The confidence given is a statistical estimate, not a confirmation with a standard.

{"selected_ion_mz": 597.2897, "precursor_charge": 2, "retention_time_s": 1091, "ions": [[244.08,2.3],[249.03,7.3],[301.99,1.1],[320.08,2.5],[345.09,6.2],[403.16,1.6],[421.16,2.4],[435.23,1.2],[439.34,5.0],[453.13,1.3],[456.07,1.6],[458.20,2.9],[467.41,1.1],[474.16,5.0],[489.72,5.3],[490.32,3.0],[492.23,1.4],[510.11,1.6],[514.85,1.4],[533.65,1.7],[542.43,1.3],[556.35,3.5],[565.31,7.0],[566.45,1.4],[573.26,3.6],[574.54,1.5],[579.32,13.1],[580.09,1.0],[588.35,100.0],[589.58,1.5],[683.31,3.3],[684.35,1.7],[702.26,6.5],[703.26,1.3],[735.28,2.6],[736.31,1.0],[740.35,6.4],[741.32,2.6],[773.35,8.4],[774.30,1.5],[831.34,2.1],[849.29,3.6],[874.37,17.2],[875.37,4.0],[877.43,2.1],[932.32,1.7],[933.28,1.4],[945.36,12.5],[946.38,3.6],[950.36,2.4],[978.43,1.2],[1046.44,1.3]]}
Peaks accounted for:
ion	m/z
y2	244.08
b2	249.03
b3	320.08
y3	345.09
b4	421.16
y5	573.26
p-18^2+	588.35
y7	773.35
y7 13C	774.30
b8-18	831.34
b8	849.29
y8	874.37
y8 13C	875.37
y9	945.36
y9 13C	946.38
b9	950.36
Leading candidate: M[Oxidation]TATAEVETPK 99%
Calculated monoisotopic mass: 1192.5646 Da | Precursor mass error: +0.2 ppm | Explained intensity: 64% | Bond coverage: 6 of 10 | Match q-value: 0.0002 | Measured neutral mass: 1192.565 Da | Order not shown by the fragments: M1-T2, A5-E6, V7-E8, P10-K11

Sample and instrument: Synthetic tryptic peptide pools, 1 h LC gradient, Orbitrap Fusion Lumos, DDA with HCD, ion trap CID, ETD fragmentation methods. How were the ions fragmented? By CID. Fragment tolerance: 0.5 m/z. These are synthetic peptides, not a digest.